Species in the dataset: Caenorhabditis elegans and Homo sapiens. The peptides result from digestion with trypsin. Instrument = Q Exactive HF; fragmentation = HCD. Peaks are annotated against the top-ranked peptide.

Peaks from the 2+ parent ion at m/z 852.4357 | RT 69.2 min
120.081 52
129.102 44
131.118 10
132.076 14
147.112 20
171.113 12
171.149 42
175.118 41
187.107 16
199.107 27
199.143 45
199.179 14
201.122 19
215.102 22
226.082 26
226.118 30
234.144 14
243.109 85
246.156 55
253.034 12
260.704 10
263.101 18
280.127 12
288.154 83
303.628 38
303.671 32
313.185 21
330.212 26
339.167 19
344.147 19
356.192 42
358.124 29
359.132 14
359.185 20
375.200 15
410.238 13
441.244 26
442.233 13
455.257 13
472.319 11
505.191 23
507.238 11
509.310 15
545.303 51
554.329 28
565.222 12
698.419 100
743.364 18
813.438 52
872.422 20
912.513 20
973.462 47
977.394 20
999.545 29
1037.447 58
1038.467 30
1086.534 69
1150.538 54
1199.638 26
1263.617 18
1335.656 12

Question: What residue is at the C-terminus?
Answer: Arginine (R).

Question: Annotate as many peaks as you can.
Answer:
  171.149 a2
  175.118 y1
  199.143 b2
  246.156 y2
  313.185 b3
  356.192 internal NQL
  375.200 y3
  441.244 b4
  455.257 internal VNQL
  545.303 y5
  554.329 b5
  743.364 y7-CH4SO
  1037.447 y9
  1086.534 y10-CH4SO
  1150.538 y10
  1263.617 y11

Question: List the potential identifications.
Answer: VVNQLLTEM[+15.9949]DGLEAR
Confidence: 99%

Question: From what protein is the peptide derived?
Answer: Nuclear valosin-containing protein-like (NVL, O15381, Homo sapiens), residues 701 to 715.

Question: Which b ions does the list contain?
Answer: b2, b3, b4 and b5.